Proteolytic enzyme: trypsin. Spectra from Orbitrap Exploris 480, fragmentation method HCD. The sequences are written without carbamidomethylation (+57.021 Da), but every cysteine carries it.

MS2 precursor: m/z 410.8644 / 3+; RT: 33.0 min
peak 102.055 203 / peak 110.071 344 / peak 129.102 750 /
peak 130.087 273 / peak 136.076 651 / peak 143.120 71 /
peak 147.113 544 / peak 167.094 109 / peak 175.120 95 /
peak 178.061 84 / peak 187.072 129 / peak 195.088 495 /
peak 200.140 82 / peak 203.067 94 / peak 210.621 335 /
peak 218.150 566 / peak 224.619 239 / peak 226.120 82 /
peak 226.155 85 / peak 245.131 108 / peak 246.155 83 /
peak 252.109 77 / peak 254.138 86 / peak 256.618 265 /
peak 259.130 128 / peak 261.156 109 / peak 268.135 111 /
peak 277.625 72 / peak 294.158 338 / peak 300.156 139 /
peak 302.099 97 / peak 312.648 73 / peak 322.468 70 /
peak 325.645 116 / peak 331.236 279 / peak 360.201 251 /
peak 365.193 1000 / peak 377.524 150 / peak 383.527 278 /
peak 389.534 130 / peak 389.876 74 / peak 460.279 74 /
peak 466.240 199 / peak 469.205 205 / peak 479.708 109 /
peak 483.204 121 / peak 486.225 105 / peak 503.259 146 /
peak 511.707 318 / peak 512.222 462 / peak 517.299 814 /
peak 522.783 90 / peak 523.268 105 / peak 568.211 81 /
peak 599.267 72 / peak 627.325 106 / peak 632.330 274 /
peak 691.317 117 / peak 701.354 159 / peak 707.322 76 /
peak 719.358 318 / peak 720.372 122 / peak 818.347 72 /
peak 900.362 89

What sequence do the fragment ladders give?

The precursor ion at m/z 410.8644 carries charge 3+, so its neutral mass is 1229.571 Da.

With water plus a proton (19.018) as the starting point, the y ladder from the C-terminus reads:
y1 147.113: +128.095 = K
y2 218.150: +71.037 = A
y3 331.236: +113.086 = L/I
y4 460.279: +129.043 = E
y5 517.299: +57.020 = G
y6 632.330: +115.031 = D
y7 719.358: +87.028 = S
Final y -> MH+: 511.22 = a gap that this step does not resolve

b-ion ladder, read starting at the N-terminus, from a single proton (1.007):
b2 195.088: +194.081 = possibly G + H
b3 294.158: +99.070 = V
b4 365.193: +71.035 = A
b5 512.222: +147.029 = M(+15.99)
b6 599.267: +87.045 = S
b? 900.362: +301.095 = possibly D + W
Going from the last b ion to the whole peptide (MH+ minus water): 312.21 = tentatively R + R

Sequence with mass gaps: {194.081}VAM[Oxidation]SDGELAK. L is written for L/I.

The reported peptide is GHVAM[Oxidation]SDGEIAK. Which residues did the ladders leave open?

GH accounts for the 194.081 gap (calc. 194.080).
Calculated mass 1229.571 Da; observed 1229.571 Da.

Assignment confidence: 99%
Marked peaks: 365.19 -> b4, 517.30 -> y5, 129.10 -> y1-H2O, 218.15 -> y2, 147.11 -> y1, 195.09 -> b2, 512.22 -> b5, 110.07 -> immonium H, 294.16 -> b3, 719.36 -> y7, 331.24 -> y3, 632.33 -> y6, 130.09 -> y1-NH3, 256.62 -> b5^2, 102.06 -> immonium E, 701.35 -> y7-H2O, 300.16 -> internal-GEI, 389.53 -> precursor-CH4SO^3, 187.07 -> internal-GE, 167.09 -> a2, 302.10 -> internal-DGE, 203.07 -> internal-SD, 900.36 -> b9, 200.14 -> y2-H2O, 460.28 -> y4, 599.27 -> b6